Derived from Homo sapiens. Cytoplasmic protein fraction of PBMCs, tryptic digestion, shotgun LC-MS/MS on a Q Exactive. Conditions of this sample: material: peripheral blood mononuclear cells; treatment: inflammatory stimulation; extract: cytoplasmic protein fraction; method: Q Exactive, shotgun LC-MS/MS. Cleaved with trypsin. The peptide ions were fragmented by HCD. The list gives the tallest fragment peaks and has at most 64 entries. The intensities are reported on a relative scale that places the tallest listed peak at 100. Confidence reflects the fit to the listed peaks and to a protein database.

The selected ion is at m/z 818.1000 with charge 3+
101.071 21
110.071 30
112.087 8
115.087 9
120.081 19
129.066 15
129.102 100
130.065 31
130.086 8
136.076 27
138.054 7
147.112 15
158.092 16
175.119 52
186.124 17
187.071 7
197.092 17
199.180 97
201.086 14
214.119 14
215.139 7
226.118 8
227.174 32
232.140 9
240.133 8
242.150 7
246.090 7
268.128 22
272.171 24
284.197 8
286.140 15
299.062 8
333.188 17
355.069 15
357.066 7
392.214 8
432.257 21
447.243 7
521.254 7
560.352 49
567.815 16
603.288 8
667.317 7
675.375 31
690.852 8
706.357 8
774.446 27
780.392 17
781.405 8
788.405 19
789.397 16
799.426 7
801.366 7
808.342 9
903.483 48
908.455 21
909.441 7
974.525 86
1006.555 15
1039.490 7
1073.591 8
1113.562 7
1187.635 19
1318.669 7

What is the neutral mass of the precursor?
2451.278 Da, found by subtracting 1.00728 from the m/z and multiplying the difference by 3.

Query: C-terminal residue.
R, arginine.

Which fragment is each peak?
101.071: Q immonium
110.071: H immonium
112.087: R-NH3 immonium
129.066: internal-GA
158.092: y1-NH3
175.119: y1
186.124: internal-NV-CO
199.180: a2
201.086: internal-AE
214.119: internal-NV
227.174: b2
232.140: y2
242.150: internal-IQ
246.090: internal-MN
272.171: y5-NH3++
284.197: b3
333.188: y3
432.257: y4
447.243: b9++
560.352: y5
567.815: b11++
675.375: y6
774.446: y7
903.483: y8
974.525: y9
1006.555: b10
1073.591: y10
1113.562: y21++
1187.635: y11
1318.669: y12

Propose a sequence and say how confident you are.
1) IIGAKDHASIQMNVAEVDKVTGR (prob. 90%)

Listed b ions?
b2, b3, b9, b10 and b11.

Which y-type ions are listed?
y1, y2, y3, y4, y5, y6, y7, y8, y9, y10, y11, y12 and y21.